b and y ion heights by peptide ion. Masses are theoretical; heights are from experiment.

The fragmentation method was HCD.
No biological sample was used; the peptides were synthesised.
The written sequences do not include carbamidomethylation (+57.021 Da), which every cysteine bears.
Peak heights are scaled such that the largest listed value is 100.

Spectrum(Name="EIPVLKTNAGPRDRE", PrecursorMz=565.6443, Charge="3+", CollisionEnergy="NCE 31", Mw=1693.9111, mz_array=[243.134, 304.162, 508.249, 572.297, 628.839, 678.373, 726.900], intensity_array=[7, 2, 12, 24, 56, 17, 100], label=["b2", "y2", "y9^2", "y10^2", "y11^2", "y12^2", "y13^2"])

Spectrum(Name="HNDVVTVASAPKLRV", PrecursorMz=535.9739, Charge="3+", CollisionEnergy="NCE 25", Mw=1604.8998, mz_array=[118.086, 252.109, 274.187, 283.140, 306.713, 333.664, 342.232, 367.136, 383.198, 385.748, 387.271, 418.717, 421.266, 462.233, 466.204, 470.801, 515.366, 521.324, 565.273, 570.859, 610.325, 612.419, 620.393, 666.321, 677.906, 683.456, 734.928, 765.389, 770.488, 836.426, 841.525, 923.458, 940.594, 994.495, 1041.641], intensity_array=[3, 28, 2, 2, 43, 13, 11, 7, 21, 18, 5, 30, 27, 12, 9, 9, 3, 15, 19, 15, 3, 100, 12, 30, 47, 19, 83, 18, 42, 8, 30, 3, 5, 4, 6], label=["y1", "b2", "y2", "b5^2", "y5^2", "b6^2", "y6^2", "b3", "b7^2", "y7^2", "y3", "b8^2", "y8^2", "b9^2", "b4", "y9^2", "y4", "y10^2", "b5", "y11^2", "b12^2", "y5", "y12^2", "b6", "y13^2", "y6", "y14^2", "b7", "y7", "b8", "y8", "b9", "y9", "b10", "y10"])

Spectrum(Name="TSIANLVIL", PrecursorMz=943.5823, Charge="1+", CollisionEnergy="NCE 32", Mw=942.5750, mz_array=[302.171, 373.208, 487.251, 600.335, 699.404], intensity_array=[19, 18, 27, 100, 29], label=["b3", "b4", "b5", "b6", "b7"])

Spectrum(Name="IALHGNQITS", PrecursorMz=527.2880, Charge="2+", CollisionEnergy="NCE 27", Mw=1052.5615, mz_array=[106.050, 185.128, 207.098, 320.182, 367.701, 424.243, 435.271, 474.767, 492.293, 606.336, 734.394, 847.478, 869.448, 940.485, 948.526], intensity_array=[11, 5, 62, 2, 33, 10, 7, 55, 2, 5, 100, 68, 2, 2, 3], label=["y1", "b2", "y2", "y3", "b7^2", "b8^2", "b4", "b9^2", "b5", "b6", "b7", "b8", "y8", "y9", "b9"])

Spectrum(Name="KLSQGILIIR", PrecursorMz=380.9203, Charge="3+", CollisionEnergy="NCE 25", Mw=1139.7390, mz_array=[175.119, 201.147, 229.142, 242.186, 257.653, 257.689, 288.203, 329.218, 401.287, 457.277, 514.298, 514.371, 627.382, 627.455, 684.477, 740.466], intensity_array=[11, 3, 4, 2, 3, 7, 30, 1, 60, 3, 43, 100, 24, 2, 3, 6], label=["y1", "y3^2", "b4^2", "b2", "b5^2", "y4^2", "y2", "b3", "y3", "b4", "b5", "y4", "b6", "y5", "y6", "b7"])

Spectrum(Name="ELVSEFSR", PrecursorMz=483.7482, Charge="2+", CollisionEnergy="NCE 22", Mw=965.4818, mz_array=[175.119, 243.134, 262.151, 313.151, 342.202, 362.685, 409.219, 419.227, 538.262, 625.294, 724.362], intensity_array=[2, 30, 10, 6, 5, 22, 29, 1, 21, 100, 43], label=["y1", "b2", "y2", "y5^2", "b3", "y6^2", "y3", "y7^2", "y4", "y5", "y6"])

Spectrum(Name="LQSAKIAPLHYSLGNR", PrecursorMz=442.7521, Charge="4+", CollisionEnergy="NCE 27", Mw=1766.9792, mz_array=[175.119, 242.150, 264.661, 321.203, 329.182, 346.183, 352.858, 353.882, 355.185, 356.721, 376.537, 400.219, 405.248, 408.236, 423.714, 456.930, 459.267, 480.257, 480.609, 509.619, 528.314, 528.783, 530.319, 546.299, 552.306, 564.301, 620.844, 641.398, 655.367, 684.891, 709.363, 712.435, 720.410, 809.488, 846.422, 922.572, 959.506, 1056.558], intensity_array=[4, 24, 1, 2, 4, 14, 10, 4, 2, 4, 2, 4, 2, 1, 40, 12, 14, 5, 5, 100, 5, 80, 4, 98, 64, 55, 20, 4, 1, 6, 43, 1, 2, 2, 8, 2, 2, 1], label=["y1", "b2", "b5^2", "b6^2", "b3", "y3", "y9^3", "b10^3", "y6^2", "b7^2", "y10^3", "b4", "b8^2", "b11^3", "y7^2", "y12^3", "y4", "y8^2", "y13^3", "y14^3", "b5", "y9^2", "b10^2", "y5", "y15^3", "y10^2", "y11^2", "b6", "b12^2", "y12^2", "y6", "b7", "y13^2", "b8", "y7", "b9", "y8", "y9"])

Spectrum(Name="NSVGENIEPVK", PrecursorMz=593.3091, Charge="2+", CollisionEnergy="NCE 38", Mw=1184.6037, mz_array=[147.113, 202.082, 246.181, 301.151, 343.234, 358.172, 472.277, 585.361, 699.404, 828.446, 885.468, 984.536, 1071.568], intensity_array=[25, 33, 9, 16, 100, 2, 15, 6, 11, 6, 53, 14, 2], label=["y1", "b2", "y2", "b3", "y3", "b4", "y4", "y5", "y6", "y7", "y8", "y9", "y10"])

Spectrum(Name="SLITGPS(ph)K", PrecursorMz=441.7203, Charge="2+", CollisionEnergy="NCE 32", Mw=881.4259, mz_array=[147.113, 201.123, 314.207, 398.204, 411.164, 468.185, 569.233, 682.317], intensity_array=[30, 100, 7, 3, 3, 23, 47, 40], label=["y1", "b2", "b3", "y7^2", "y3", "y4", "y5", "y6"])

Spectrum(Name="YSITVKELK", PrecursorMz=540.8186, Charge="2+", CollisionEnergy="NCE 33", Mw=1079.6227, mz_array=[147.113, 251.103, 260.197, 359.229, 364.187, 389.239, 415.771, 459.287, 465.234, 517.334, 564.303, 616.403, 717.451, 821.440, 830.535, 917.567, 934.524], intensity_array=[26, 58, 38, 14, 2, 20, 30, 31, 7, 35, 2, 31, 100, 10, 42, 45, 3], label=["y1", "b2", "y2", "y6^2", "b3", "y3", "y7^2", "y8^2", "b4", "y4", "b5", "y5", "y6", "b7", "y7", "y8", "b8"])

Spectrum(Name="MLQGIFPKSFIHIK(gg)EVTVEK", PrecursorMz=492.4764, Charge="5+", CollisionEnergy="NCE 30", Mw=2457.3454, mz_array=[147.113, 245.132, 276.155, 375.224, 430.212, 437.254, 467.257, 476.271, 530.306, 575.340, 590.337, 598.835, 639.359, 677.054, 695.384, 696.061, 704.383, 728.912, 738.748, 772.428, 836.475, 885.001, 946.520], intensity_array=[81, 45, 53, 59, 10, 6, 9, 100, 16, 19, 77, 20, 43, 11, 16, 89, 16, 11, 20, 51, 21, 34, 15], label=["y1", "b2", "y2", "y3", "b4", "y10^3", "b12^3", "y4", "y8^2", "y5", "y14^3", "y9^2", "y15^3", "y16^3", "b17^3", "y17^3", "y6", "y11^2", "y18^3", "y12^2", "y13^2", "y14^2", "y7"])